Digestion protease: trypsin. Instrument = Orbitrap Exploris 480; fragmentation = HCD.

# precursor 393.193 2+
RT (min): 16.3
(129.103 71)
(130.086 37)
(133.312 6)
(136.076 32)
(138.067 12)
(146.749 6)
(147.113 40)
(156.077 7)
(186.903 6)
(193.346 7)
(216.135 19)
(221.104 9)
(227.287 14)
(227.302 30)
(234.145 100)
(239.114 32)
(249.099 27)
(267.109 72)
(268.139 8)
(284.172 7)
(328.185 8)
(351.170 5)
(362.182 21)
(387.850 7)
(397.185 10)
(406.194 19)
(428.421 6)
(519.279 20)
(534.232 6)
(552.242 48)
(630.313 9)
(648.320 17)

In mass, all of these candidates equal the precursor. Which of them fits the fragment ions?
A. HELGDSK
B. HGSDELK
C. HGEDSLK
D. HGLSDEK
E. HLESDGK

Best fit: A

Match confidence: near certain
Marked peaks: y1-H2O = 129.103, y1-NH3 = 130.086, y1 = 147.113, y2-H2O = 216.135, y2 = 234.145, a2 = 239.114, b2-H2O = 249.099, b2 = 267.109, b3-H2O = 362.182, y4 = 406.194, y5 = 519.279, b5-H2O = 534.232, b5 = 552.242, y6-H2O = 630.313, y6 = 648.320